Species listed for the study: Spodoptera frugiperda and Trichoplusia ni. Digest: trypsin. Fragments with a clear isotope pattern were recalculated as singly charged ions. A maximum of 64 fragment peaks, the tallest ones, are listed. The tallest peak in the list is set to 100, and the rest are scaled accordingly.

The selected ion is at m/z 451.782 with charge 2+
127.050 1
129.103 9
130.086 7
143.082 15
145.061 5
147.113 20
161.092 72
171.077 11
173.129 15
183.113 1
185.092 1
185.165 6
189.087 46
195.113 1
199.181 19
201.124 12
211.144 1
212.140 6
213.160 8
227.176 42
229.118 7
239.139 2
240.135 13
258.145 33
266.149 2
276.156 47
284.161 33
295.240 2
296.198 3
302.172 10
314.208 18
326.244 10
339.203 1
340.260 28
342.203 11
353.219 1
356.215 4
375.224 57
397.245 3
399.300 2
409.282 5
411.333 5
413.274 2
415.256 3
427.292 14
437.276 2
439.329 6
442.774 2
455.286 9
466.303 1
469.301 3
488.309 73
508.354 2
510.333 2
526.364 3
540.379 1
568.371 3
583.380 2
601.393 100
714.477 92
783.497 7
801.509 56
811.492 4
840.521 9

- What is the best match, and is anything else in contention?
  TSLLLVEK
Confidence: 99%

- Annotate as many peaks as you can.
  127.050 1 unknown
129.103 9 y1-H2O
130.086 7 y1-NH3
143.082 15 unknown
145.061 5 unknown
147.113 20 y1
161.092 72 a2
171.077 11 b2-H2O
173.129 15 internal-SL-CO
183.113 1 internal-SL-H2O
185.092 1 unknown
185.165 6 internal-LV-CO
189.087 46 b2
195.113 1 unknown
199.181 19 internal-LL-CO
201.124 12 internal-SL
211.144 1 unknown
212.140 6 unknown
213.160 8 internal-LV
227.176 42 internal-LL
229.118 7 internal-VE
239.139 2 unknown
240.135 13 unknown
258.145 33 y2-H2O
266.149 2 unknown
276.156 47 y2
284.161 33 b3-H2O
295.240 2 unknown
296.198 3 internal-SLL-H2O
302.172 10 b3
314.208 18 internal-SLL
326.244 10 internal-LLV
339.203 1 unknown
340.260 28 internal-LLL
342.203 11 internal-LVE
353.219 1 unknown
356.215 4 unknown
375.224 57 y3
397.245 3 b4-H2O
399.300 2 unknown
409.282 5 unknown
411.333 5 unknown
413.274 2 unknown
415.256 3 b4
427.292 14 internal-SLLL
437.276 2 unknown
439.329 6 internal-LLLV
442.774 2 prec-H2O^2+
455.286 9 internal-LLVE
466.303 1 unknown
469.301 3 unknown
488.309 73 y4
508.354 2 unknown
510.333 2 b5-H2O
526.364 3 unknown
540.379 1 unknown
568.371 3 unknown
583.380 2 y5-H2O
601.393 100 y5
714.477 92 y6
783.497 7 y7-H2O
801.509 56 y7
811.492 4 unknown
840.521 9 unknown

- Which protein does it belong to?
  Protein FAM98A (LOC113505056, A0A7E5WRW4, Trichoplusia ni), residues 273 to 280.

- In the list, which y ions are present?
  y1, y2, y3, y4, y5, y6 and y7.